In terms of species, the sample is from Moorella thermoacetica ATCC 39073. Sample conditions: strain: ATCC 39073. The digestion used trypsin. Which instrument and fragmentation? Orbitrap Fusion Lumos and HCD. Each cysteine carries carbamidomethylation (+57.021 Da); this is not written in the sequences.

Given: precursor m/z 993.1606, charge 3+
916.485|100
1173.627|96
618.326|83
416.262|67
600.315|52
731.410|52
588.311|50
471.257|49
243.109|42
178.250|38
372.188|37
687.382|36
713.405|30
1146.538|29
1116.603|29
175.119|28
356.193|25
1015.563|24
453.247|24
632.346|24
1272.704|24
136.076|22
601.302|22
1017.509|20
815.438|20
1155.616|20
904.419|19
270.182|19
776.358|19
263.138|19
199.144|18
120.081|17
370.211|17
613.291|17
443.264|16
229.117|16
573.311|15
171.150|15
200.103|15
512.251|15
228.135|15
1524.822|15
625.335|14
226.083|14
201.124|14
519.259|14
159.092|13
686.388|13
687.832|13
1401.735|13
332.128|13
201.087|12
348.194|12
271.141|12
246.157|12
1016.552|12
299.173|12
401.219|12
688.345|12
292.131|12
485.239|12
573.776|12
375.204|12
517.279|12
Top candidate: NQIEQYQLEVEMAEVGTVTQVGDGIAR (very strong)
Theoretical neutral mass: 2976.4499 Da
Intensity explained: 52%
Cleavages seen: 20 of 26
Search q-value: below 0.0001
Observed mass: 2976.460 Da
Residues whose order the peaks leave open: N1-Q2, V10-A13, G22-D23, G24-I25
Peaks accounted for: 175.12 -> y1; 246.16 -> y2; 416.26 -> y4; 588.31 -> y6; 687.38 -> y7; 815.44 -> y8; 916.49 -> y9; 1015.56 -> y10; 1116.60 -> y11; 1173.63 -> y12; 1272.70 -> y13; 1401.74 -> y14; 243.11 -> b2; 356.19 -> b3; 485.24 -> b4; 613.29 -> b5; 776.36 -> b6; 904.42 -> b7; 1017.51 -> b8; 1146.54 -> b9; 1155.62 -> y12-H2O; 226.08 -> b2-NH3; 201.09 -> internal AE; 201.12 -> internal TV; 228.14 -> internal QV; 229.12 -> internal EV; 292.13 -> internal QY; 332.13 -> internal EMA; 136.08 -> Y immonium